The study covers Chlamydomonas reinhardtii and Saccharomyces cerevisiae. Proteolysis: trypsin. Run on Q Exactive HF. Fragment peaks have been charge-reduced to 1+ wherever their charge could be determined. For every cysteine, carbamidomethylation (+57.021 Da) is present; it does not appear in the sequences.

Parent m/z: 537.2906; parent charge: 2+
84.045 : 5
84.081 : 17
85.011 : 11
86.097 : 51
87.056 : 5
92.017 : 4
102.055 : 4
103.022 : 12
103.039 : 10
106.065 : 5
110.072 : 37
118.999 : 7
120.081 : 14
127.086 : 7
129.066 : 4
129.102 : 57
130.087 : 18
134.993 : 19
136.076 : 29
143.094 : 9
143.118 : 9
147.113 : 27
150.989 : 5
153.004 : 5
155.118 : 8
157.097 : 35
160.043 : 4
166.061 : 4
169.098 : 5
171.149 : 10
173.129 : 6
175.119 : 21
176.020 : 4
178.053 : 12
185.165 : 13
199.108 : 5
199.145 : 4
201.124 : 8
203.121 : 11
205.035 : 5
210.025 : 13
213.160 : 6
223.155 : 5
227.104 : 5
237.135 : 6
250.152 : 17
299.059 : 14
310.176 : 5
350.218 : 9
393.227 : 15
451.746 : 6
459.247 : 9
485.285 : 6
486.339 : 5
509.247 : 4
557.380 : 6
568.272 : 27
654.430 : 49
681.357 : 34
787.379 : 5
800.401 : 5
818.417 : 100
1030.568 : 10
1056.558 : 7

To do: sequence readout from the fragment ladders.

A neutral mass of 1072.567 Da follows from the precursor at m/z 537.2906 with charge 2+.

Take water plus a proton (19.018) as the start and read the y series from the C-terminus:
y1 147.113: +128.095 = K
y2 310.176: +163.063 = Y
y ion 568.272: +258.096 = possibly E + E
y ion 681.357: +113.085 = L/I
y ion 818.417: +137.060 = H
Gap between the last y ion and the whole peptide (MH+): 255.16 = a gap that could be R + V

b ions in order from the N-terminus, measured from a proton (1.007):
b ion 157.097: +156.090 = a gap that could be R, or G + V
b ion 393.227: +236.130 = a gap that could be H + V

Between the cleavages of b 157.097 and y 818.417, by the precursor mass: 99.07 = V

The steps fix <gap 156.090>VHL<gap 258.096>YK, where a mass stands for residues that they leave open. Any L could be I.

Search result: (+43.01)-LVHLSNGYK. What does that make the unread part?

- (+43.01)-L: calculated 156.090, observed 156.090
- SNG: calculated 258.096, observed 258.096
Calculated mass 1072.567 Da; observed 1072.567 Da.

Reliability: strong, 90%
Identified fragments: 84.081 is imm. K-NH3, 86.097 is imm. L/I, 87.056 is imm. N, 110.072 is imm. H, 129.102 is a(1), 130.087 is y(1)-NH3, 136.076 is imm. Y, 147.113 is y(1), 157.097 is b(1), 173.129 is internal LS-CO, 201.124 is internal LS, 237.135 is internal VH, 310.176 is y(2), 350.218 is internal VHL, 393.227 is b(3), 459.247 is y(8)^2, 568.272 is y(5), 681.357 is y(6), 800.401 is y(7)-H2O, 818.417 is y(7)